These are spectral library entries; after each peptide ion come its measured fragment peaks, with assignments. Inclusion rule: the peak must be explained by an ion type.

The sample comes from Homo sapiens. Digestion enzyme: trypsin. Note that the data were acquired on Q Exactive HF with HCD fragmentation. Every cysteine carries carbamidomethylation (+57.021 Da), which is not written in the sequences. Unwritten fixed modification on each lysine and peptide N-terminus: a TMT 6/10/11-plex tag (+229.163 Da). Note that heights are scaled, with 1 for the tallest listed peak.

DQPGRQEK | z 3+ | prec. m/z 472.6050
[112.09,0.13] = immonium R-NH3
[155.08,0.06] = int(PG)
[230.17,0.92] = intact tag
[345.20,1.00] = b1
[376.28,0.45] = y1
[386.73,0.05] = y4-NH3++
[392.22,0.20] = b5++
[445.26,0.29] = a2
[456.23,0.12] = b2-NH3
[463.77,0.06] = y6-NH3++
[487.31,0.11] = y2-H2O
[505.32,0.38] = y2
[520.77,0.08] = b7++
[527.30,0.18] = y7-H2O++
[527.79,0.16] = y7-NH3++
[536.31,0.42] = y7++
[616.35,0.26] = y3-NH3
[627.33,0.23] = b4
[633.38,0.26] = y3
[766.40,0.12] = b5-NH3
[829.47,0.09] = y5-NH3
[926.53,0.10] = y6-NH3
Estimated probability: 0.99

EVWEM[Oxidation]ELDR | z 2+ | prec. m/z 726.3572
[158.09,0.09] = y1-NH3
[175.12,0.52] = y1
[230.17,1.00] = intact tag
[273.12,0.06] = y2-NH3
[331.22,0.07] = a1
[359.21,0.25] = b1
[430.29,0.09] = a2
[458.28,0.17] = b2
[644.36,0.09] = b3
[694.35,0.08] = p-CH4SO++
[773.40,0.10] = b4
Estimated probability: 0.99

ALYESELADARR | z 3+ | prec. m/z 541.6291
[112.09,0.16] = immonium R-NH3
[136.08,0.67] = immonium Y
[157.11,0.05] = y1-H2O
[158.09,0.09] = y1-NH3
[175.12,0.87] = y1
[187.07,0.05] = int(AD)
[189.09,0.08] = int(ES-CO)
[193.12,0.06] = y3-NH3++
[199.07,0.10] = int(ES-H2O)
[201.63,0.75] = y3++
[217.08,0.12] = int(ES)
[228.15,0.07] = int(AR)
[230.17,0.39] = intact tag
[249.16,0.07] = int(LY-CO)
[265.12,0.05] = int(YE-CO)
[273.21,0.16] = a1
[277.15,0.05] = int(LY)
[293.11,0.07] = int(YE)
[294.66,0.05] = y5++
[301.21,0.58] = b1
[351.21,0.19] = y6++
[385.23,0.29] = y3-NH3
[386.30,0.14] = a2
[402.26,0.19] = y3
[414.21,0.07] = int(ADAR)
[414.29,1.00] = b2
[459.24,0.10] = y8++
[500.26,0.17] = y4-NH3
[517.28,0.05] = y4
[549.36,0.14] = a3
[570.31,0.07] = y5-H2O
[571.29,0.21] = y5-NH3
[577.35,0.64] = b3
[588.32,0.09] = y5
[678.40,0.15] = a4
[683.39,0.05] = y6-H2O
[684.38,0.13] = y6-NH3
[706.40,0.56] = b4
[765.44,0.09] = a5
[775.42,0.23] = b5-H2O
[793.43,0.29] = b5
[894.48,0.14] = a6
[900.45,0.08] = y8-NH3
[904.46,0.06] = b6-H2O
[922.47,0.24] = b6
[1029.50,0.05] = y9-NH3
[1221.61,0.05] = b9
Estimated probability: 0.99

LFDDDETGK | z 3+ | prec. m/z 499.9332
[120.08,0.21] = immonium F
[159.08,0.03] = int(TG)
[203.07,0.03] = int(DD-CO)
[217.08,0.02] = int(DE-CO)
[230.17,0.67] = intact tag
[231.06,0.07] = int(DD)
[245.08,0.04] = int(DE)
[315.26,0.18] = a1
[343.25,0.38] = b1
[376.28,0.42] = y1
[433.30,1.00] = y2
[462.33,0.05] = a2
[490.32,0.20] = b2
[516.33,0.02] = y3-H2O
[534.34,0.36] = y3
[605.35,0.33] = b3
[645.38,0.06] = y4-H2O
[663.39,0.02] = y4
[720.38,0.38] = b4
[817.39,0.03] = b5-H2O
[835.40,0.47] = b5
[936.45,0.05] = a6
[964.45,0.04] = b6
Estimated probability: 0.99